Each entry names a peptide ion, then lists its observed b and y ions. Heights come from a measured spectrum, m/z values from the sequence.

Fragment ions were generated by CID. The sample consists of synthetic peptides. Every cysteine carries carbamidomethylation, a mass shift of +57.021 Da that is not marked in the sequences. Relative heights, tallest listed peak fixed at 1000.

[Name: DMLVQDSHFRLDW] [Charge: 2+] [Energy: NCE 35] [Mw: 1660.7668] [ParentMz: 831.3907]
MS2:
247.075 [40] = b2
360.159 [120] = b3
459.227 [50] = b4
587.286 [10] = b5
589.309 [110] = y4
602.281 [30] = y9(2+)
615.290 [130] = b10(2+)
651.815 [140] = y10(2+)
671.832 [170] = b11(2+)
702.313 [20] = b6
708.357 [140] = y11(2+)
729.346 [1000] = b12(2+)
736.378 [170] = y5
773.877 [160] = y12(2+)
789.345 [20] = b7
873.437 [90] = y6
926.404 [80] = b8
960.469 [170] = y7
1073.472 [90] = b9
1075.496 [190] = y8
1203.554 [230] = y9
1229.573 [50] = b10
1302.623 [80] = y10
1342.657 [20] = b11
//

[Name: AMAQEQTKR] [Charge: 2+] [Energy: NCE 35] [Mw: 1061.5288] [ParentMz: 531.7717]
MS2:
175.119 [190] = y1
203.085 [100] = b2
274.122 [40] = b3
303.214 [50] = y2
331.185 [10] = y5(2+)
395.214 [110] = y6(2+)
402.181 [30] = b4
404.262 [110] = y3
430.733 [1000] = y7(2+)
496.253 [260] = y8(2+)
659.282 [20] = b6
661.363 [320] = y5
760.329 [50] = b7
789.421 [210] = y6
860.458 [400] = y7
888.424 [30] = b8
//

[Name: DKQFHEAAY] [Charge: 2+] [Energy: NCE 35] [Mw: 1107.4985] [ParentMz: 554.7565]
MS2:
182.081 [170] = y1
244.129 [50] = b2
253.118 [160] = y2
324.155 [20] = y3
328.661 [20] = b5(2+)
372.188 [70] = b3
393.182 [40] = b6(2+)
428.701 [200] = b7(2+)
433.196 [10] = y7(2+)
453.198 [80] = y4
464.220 [1000] = b8(2+)
497.243 [290] = y8(2+)
519.256 [120] = b4
590.257 [210] = y5
656.315 [240] = b5
737.325 [100] = y6
785.358 [130] = b6
856.395 [230] = b7
865.384 [130] = y7
927.432 [200] = b8
//

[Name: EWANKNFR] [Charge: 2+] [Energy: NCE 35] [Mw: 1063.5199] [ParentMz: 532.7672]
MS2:
322.187 [111] = y2
375.206 [222] = y6(2+)
436.230 [444] = y3
468.246 [1000] = y7(2+)
564.325 [222] = y4
678.368 [333] = y5
749.405 [778] = y6
//

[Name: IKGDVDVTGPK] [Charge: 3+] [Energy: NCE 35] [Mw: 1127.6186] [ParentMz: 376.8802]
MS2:
201.621 [130] = y4(2+)
207.621 [20] = b4(2+)
242.186 [60] = b2
244.166 [40] = y2
251.155 [130] = y5(2+)
257.155 [100] = b5(2+)
301.187 [560] = y3
308.669 [130] = y6(2+)
314.669 [610] = b6(2+)
358.203 [40] = y7(2+)
364.203 [280] = b7(2+)
402.235 [1000] = y4
414.235 [230] = b4
415.716 [80] = y8(2+)
443.237 [20] = b9(2+)
444.227 [50] = y9(2+)
501.303 [350] = y5
508.275 [140] = y10(2+)
513.303 [120] = b5
616.330 [160] = y6
628.330 [380] = b6
727.398 [90] = b7
//

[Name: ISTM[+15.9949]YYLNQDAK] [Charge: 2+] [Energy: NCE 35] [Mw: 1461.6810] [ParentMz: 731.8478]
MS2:
218.150 [70] = y2
302.171 [30] = b3
333.177 [120] = y3
426.217 [20] = y7(2+)
449.206 [70] = b4
461.235 [180] = y4
507.748 [10] = y8(2+)
575.278 [710] = y5
581.266 [100] = y9(2+)
612.270 [170] = b5
631.790 [1000] = y10(2+)
675.306 [310] = y11(2+)
688.362 [780] = y6
775.333 [210] = b6
851.426 [720] = y7
888.417 [190] = b7
1002.460 [90] = b8
1014.489 [670] = y8
1130.519 [100] = b9
1161.525 [130] = y9
1245.546 [140] = b10
1262.572 [70] = y10
1316.583 [150] = b11
1349.604 [30] = y11
//

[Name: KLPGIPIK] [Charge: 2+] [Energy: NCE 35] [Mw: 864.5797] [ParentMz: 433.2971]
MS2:
147.113 [20] = y1
242.186 [180] = b2
312.708 [80] = y6(2+)
357.250 [50] = y3
369.250 [40] = y7(2+)
509.345 [30] = b5
527.355 [20] = y5
606.397 [30] = b6
624.408 [1000] = y6
719.481 [40] = b7
737.492 [210] = y7
//